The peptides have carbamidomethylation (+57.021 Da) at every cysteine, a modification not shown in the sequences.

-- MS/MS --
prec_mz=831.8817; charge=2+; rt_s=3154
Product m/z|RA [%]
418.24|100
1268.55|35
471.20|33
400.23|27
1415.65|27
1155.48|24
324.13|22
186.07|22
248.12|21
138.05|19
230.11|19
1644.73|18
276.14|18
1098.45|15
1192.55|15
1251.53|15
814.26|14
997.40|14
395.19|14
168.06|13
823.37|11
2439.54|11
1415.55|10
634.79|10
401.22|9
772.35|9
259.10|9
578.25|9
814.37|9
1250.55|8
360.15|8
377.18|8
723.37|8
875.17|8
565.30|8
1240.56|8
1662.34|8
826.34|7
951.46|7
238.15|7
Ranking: {"HADFPGSNNGTGLFQT": 0.99}
Monoisotopic mass: 1661.7434 Da; Intensity explained: 52%; Cleavages seen: 11 of 15; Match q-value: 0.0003; Peptide ends: one end was not made by the enzyme; Order taken from the database: H1-D3, P5-S7
Peak identities: 248.12 y2, 395.19 y3, 565.30 y5, 723.37 y7, 951.46 y9, 1192.55 y12, 324.13 b3, 471.20 b4, 826.34 b8, 997.40 b10, 1098.45 b11, 1155.48 b12, 578.25 b12^2, 1268.55 b13, 634.79 b13^2, 1415.65 b14, 772.35 b15^2, 377.18 y3-H2O, 1250.55 b13-H2O, 1251.53 b13-NH3, 823.37 precursor-NH3^2, 259.10 internal-GSN, 360.15 internal-DFP

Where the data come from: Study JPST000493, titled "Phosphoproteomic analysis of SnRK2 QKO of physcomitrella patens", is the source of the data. Conditions of this sample: organism: Physcomitrella patens. The digestion used trypsin. Acquired on TripleTOF 5600.